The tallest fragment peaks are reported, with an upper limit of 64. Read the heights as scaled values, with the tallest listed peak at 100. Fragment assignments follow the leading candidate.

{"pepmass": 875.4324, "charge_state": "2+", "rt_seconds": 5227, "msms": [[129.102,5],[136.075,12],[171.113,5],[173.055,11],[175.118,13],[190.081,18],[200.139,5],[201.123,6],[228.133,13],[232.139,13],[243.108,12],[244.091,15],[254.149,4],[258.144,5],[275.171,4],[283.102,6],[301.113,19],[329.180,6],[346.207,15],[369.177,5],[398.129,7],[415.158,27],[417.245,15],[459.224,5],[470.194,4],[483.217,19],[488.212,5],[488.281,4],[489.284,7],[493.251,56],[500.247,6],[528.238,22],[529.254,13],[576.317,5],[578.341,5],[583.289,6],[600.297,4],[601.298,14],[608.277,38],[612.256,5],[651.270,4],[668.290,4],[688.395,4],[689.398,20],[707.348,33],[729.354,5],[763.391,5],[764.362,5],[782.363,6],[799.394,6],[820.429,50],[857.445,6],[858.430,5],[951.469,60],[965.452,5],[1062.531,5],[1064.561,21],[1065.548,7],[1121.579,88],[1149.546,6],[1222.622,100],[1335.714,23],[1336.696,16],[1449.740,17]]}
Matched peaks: 175.118 y1; 232.139 y2; 493.251 y5; 608.277 y6; 707.348 y7; 820.429 y8; 951.469 y9; 1064.561 y10; 1121.579 y11; 1222.622 y12; 1335.714 y13; 1449.740 y14; 173.055 b2; 301.113 b3; 415.158 b4; 528.238 b5; 799.394 b8; 283.102 b3-H2O; 398.129 b4-NH3; 612.256 b6-NH3; 668.290 b7-H2O; 782.363 b8-NH3; 500.247 a5; 171.113 internal GL; 200.139 internal NL-CO; 228.133 internal NL; 243.108 internal QN; 329.180 internal NLT; 459.224 internal MLVD
Possible peptides:
#1 DGQNLTGLMLVDGGFGR (prob. 99%)
Modified residues: none | Theoretical neutral mass: 1748.8516 Da | Precursor error: -0.8 ppm | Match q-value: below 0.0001 | Species: Paracoccus denitrificans

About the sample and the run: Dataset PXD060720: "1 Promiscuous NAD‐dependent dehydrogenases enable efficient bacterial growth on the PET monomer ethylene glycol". Material from Paracoccus denitrificans SD1 was analysed. Recorded for this sample: material: cells. The peptides come from proteins digested with trypsin. Fragment spectra were generated by HCD and measured on Orbitrap Exploris 480.